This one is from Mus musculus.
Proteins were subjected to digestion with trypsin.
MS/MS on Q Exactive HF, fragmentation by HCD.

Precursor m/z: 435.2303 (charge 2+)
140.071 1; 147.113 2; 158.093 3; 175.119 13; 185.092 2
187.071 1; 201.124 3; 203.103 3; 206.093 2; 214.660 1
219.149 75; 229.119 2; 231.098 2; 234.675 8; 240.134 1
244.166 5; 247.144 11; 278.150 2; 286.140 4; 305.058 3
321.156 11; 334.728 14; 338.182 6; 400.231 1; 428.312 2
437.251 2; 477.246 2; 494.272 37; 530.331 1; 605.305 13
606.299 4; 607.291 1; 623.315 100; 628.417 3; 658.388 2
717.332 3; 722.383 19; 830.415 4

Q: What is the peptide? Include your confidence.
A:
1) FVEGVYR 99%

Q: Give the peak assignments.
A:
175.119 y1
338.182 y2
437.251 y3
494.272 y4
623.315 y5
722.383 y6
247.144 b2
158.093 y1-NH3
321.156 y2-NH3
477.246 y4-NH3
605.305 y5-H2O
219.149 a2
187.071 internal EG
201.124 internal VE-CO
229.119 internal VE
286.140 internal VEG

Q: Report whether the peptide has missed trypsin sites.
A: The peptide contains none.

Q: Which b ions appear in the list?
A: b2.

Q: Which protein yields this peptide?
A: Transthyretin (Ttr, P07309), residues 84 to 90.

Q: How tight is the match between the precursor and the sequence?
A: With a calculated m/z of 435.2294, the error comes to +2.0 ppm.